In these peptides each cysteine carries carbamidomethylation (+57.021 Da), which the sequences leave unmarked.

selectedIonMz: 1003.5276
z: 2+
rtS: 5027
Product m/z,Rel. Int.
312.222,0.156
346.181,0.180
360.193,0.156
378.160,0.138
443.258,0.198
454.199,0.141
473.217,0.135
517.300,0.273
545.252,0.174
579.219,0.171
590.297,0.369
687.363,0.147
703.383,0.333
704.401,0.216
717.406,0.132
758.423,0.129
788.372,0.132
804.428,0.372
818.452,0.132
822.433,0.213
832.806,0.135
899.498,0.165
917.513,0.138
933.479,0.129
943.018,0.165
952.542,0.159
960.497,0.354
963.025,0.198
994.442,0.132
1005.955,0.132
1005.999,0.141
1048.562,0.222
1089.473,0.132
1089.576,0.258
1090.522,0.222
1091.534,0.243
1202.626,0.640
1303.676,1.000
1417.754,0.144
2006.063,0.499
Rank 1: IVVMM(+15.99)ITLENEVTELQK
Estimated confidence: medium, 80%
Alternatives: IVVM(+15.99)MITLENEVTELQK - very low, 15%
These differ only in where the modification sits.
Observed mass: 2005.041 Da
Fragment matches for the leading candidate: 517.300 [y4], 717.406 [y6], 960.497 [y8], 1202.626 [y10], 1303.676 [y11], 312.222 [b3], 443.258 [b4], 590.297 [b5], 703.383 [b6], 804.428 [b7], 917.513 [b8], 899.498 [b8-H2O]

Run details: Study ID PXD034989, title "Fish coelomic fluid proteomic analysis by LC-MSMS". Peptides were generated by digestion with trypsin. Spectra were acquired on timsTOF Pro.